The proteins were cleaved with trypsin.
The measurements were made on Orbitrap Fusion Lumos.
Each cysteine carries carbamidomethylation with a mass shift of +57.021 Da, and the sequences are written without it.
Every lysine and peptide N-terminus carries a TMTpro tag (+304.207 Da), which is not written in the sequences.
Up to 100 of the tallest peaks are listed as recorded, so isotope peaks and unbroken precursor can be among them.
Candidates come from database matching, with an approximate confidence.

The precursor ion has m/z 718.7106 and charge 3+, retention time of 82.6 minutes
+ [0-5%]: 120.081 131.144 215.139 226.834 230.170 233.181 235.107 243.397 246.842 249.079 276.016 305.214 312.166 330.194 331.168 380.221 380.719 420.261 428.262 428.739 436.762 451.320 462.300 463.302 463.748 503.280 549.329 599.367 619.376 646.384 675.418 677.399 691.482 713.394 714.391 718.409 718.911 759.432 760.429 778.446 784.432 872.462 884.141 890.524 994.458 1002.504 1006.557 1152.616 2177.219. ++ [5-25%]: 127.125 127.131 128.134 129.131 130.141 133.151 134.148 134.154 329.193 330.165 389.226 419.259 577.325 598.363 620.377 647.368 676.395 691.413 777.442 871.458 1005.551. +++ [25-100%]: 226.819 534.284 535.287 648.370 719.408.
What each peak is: 120.081 = imm(F), 127.125 = reporter ion, 127.131 = reporter ion, 128.134 = reporter ion, 129.131 = reporter ion, 130.141 = reporter ion, 131.144 = reporter ion, 133.151 = reporter ion, 134.148 = reporter ion, 134.154 = reporter ion, 305.214 = tag ion, 312.166 = y3-17, 329.193 = y3, 330.165 = internal TID, 330.194 = y3 13C, 331.168 = internal TID 13C, 428.262 = y4, 549.329 = a3, 577.325 = b3, 598.363 = y6, 599.367 = y6 13C, 676.395 = b4, 677.399 = b4 13C, 713.394 = y7, 714.391 = y7 13C, 759.432 = b5-18, 760.429 = b5-18 13C, 777.442 = b5, 778.446 = b5 13C, 784.432 = y8, 871.458 = y9, 872.462 = y9 13C, 890.524 = b6, 1002.504 = y10, 1005.551 = b7, 1006.557 = b7 13C, 1152.616 = b8
What it could be: {"GNTVTIDFMSADGIVPGR": 0.99}
Modified residues: only the fixed ones | Chemical formula: C87[13C]7H153N23[15N]2O30S | Calculated mass: 2153.1111 Da | Precursor mass error: -0.5 ppm | Explained intensity: 33% | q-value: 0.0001